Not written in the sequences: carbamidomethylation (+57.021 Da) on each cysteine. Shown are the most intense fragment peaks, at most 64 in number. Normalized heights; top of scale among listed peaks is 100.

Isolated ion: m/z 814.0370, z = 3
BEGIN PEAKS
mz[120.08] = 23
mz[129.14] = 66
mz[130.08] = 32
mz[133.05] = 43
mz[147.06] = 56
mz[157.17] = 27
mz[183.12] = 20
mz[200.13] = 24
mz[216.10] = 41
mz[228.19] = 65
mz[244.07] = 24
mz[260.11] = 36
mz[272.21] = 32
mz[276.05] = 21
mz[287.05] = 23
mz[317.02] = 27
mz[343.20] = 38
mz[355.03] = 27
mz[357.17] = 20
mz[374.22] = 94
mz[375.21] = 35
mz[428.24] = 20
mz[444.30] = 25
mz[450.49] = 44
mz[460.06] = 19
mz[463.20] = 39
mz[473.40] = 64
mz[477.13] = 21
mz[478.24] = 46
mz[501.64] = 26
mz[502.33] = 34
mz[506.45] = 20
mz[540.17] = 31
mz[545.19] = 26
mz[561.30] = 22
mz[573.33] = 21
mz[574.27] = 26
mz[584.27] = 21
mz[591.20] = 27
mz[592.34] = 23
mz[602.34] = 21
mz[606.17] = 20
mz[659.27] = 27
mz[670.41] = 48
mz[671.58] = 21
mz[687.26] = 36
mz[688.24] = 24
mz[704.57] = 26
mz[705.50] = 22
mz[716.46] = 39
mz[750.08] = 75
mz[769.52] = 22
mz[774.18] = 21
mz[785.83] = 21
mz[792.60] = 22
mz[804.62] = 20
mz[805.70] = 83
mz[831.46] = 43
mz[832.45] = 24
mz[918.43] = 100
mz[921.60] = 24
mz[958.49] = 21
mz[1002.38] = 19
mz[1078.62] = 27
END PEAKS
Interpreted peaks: y1 +K at 147.06; y2 +I at 260.11; y3 +N at 374.22; y4 +V at 473.40; y5 +E at 602.34; y6 +N at 716.46; y7 +D at 831.46; y8 +S at 918.43; y9 +C at 1078.62; b2 +IN at 228.19; b4 +TD at 444.30; b5 +F at 591.20; b6 +I at 704.57; b15 2+ at 805.70; y1-H2O at 129.14; y3-NH3 at 357.17; y5-H2O at 584.27; b5-H2O at 573.33; b5-NH3 at 574.27; b9-H2O at 1002.38; a2 at 200.13; F immonium at 120.08; y7 13C at 832.45
Candidate: INTDFIDNSAGVDCSDNEVNIK - very high, 99%
Elemental formula: C100H158N28O41S; Calculated mass: 2439.0860 Da; Precursor error: +1.3 ppm

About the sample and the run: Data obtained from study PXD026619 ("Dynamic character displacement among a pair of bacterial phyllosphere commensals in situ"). The study's record names Rhizobium sp. Leaf68 and Sphingomonas sp. Leaf257. The peptides come from proteins digested with trypsin. Fragmentation was carried out by HCD, with Orbitrap Fusion as the instrument. Expect fragment mass errors of up to 0.5 m/z.